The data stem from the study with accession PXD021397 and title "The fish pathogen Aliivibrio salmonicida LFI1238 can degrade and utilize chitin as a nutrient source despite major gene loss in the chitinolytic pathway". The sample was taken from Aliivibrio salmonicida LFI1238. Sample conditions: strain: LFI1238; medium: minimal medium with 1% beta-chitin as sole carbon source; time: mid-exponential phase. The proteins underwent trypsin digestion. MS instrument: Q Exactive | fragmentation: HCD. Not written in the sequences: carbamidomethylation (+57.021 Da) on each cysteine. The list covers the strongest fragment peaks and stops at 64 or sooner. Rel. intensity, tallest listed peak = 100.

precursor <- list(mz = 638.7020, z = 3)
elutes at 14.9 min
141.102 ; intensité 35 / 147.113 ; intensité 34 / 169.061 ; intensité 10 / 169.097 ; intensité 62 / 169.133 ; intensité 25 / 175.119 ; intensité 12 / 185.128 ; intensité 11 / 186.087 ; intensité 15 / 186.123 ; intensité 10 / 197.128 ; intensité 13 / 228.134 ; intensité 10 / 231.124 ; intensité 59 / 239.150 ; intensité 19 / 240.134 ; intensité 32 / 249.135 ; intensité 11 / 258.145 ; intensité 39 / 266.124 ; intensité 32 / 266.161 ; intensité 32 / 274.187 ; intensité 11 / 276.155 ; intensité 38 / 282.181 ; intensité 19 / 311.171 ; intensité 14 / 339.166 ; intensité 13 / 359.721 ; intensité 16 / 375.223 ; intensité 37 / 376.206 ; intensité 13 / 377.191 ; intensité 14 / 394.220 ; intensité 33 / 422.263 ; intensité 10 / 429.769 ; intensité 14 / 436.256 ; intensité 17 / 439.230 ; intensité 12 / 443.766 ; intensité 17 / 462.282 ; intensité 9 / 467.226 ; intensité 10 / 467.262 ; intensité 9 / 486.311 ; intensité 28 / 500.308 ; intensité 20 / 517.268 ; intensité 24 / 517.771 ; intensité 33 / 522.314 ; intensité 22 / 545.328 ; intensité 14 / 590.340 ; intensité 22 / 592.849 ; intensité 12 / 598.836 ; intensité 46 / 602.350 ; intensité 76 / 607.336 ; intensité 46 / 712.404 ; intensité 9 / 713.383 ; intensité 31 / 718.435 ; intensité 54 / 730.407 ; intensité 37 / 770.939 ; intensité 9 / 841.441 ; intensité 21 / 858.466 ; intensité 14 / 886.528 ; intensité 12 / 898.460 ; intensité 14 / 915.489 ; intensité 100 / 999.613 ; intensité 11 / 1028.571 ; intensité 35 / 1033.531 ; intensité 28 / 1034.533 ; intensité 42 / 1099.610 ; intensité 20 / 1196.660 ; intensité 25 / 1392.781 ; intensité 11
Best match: KHQKPVPALGQQGGIVEK
Estimated probability: 99%
PTMs: none
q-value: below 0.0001
Protein's organism: Aliivibrio salmonicida
Precursor neutral mass: 1913.084 Da
Residues whose order the peaks leave open: K1-H2, P5-V6, G14-I15
Assignments:
mz,ion
147.113,y1
276.155,y2
375.223,y3
545.328,y5
602.350,y6
730.407,y7
858.466,y8
915.489,y9
1028.571,y10
1099.610,y11
1196.660,y12
598.836,y12²⁺
1392.781,y14
266.161,b2
394.220,b3
522.314,b4
718.435,b6
359.721,b6²⁺
886.528,b8
443.766,b8²⁺
999.613,b9
500.308,b9²⁺
592.849,b11²⁺
258.145,y2-H2O
712.404,y7-H2O
713.383,y7-NH3
841.441,y8-NH3
898.460,y9-NH3
249.135,b2-NH3
376.206,b3-H2O
377.191,b3-NH3
141.102,internal-PA-CO
169.097,internal-PA
169.133,internal-PV-CO
185.128,internal-AL
186.087,internal-GQ
197.128,internal-PV
228.134,internal-GGI
266.124,internal-HQ
282.181,internal-PAL
467.262,internal-PALGQ